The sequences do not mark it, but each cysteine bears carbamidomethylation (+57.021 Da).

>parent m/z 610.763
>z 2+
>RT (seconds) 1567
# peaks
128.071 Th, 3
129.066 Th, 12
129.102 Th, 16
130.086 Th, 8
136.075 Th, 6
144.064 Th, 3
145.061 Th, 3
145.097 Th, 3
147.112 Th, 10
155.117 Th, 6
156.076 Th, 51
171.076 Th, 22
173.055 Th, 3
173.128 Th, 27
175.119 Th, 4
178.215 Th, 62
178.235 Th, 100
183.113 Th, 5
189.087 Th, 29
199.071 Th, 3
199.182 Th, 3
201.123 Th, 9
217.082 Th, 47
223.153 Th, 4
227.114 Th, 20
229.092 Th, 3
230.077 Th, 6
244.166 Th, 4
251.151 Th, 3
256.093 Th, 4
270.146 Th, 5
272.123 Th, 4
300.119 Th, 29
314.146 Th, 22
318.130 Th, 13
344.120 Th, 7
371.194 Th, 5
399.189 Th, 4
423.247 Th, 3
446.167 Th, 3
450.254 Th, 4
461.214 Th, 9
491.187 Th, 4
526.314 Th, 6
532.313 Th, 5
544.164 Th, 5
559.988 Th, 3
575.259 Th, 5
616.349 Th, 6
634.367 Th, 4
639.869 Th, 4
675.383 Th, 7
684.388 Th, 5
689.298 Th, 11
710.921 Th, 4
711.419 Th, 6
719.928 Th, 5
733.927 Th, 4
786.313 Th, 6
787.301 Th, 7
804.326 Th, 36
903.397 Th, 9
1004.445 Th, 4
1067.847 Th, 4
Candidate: TDTVDNNFSAH
Posterior probability: 99%
Formula: C50H73N15O21
Calculated monoisotopic mass: 1219.5105 Da
Matched intensity: 50%
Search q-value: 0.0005
Cleavage: one end was not made by the enzyme
Fragment matches: [(156.076, "y1"), (217.082, "b2"), (804.326, "y7"), (300.119, "b3-H2O"), (189.087, "a2"), (173.128, "internal TV-CO"), (314.146, "y3"), (227.114, "y2"), (318.130, "b3"), (689.298, "y6"), (903.397, "y8"), (461.214, "y4"), (201.123, "internal TV"), (787.301, "y7-NH3"), (344.120, "internal DNN"), (786.313, "y7-H2O"), (230.077, "internal DN"), (183.113, "internal TV-H2O"), (575.259, "y5"), (1004.445, "y9"), (399.189, "b4-H2O"), (491.187, "internal DNNF"), (199.071, "b2-H2O"), (229.092, "internal NN")]

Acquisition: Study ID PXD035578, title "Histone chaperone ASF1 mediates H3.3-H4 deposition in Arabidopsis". The biological material was derived from Arabidopsis thaliana. Sample conditions: strain: Col-0; method: IP-MS, 140 min gradient, Orbitrap. Proteolysis was carried out with trypsin. Tandem mass spectra were obtained by HCD.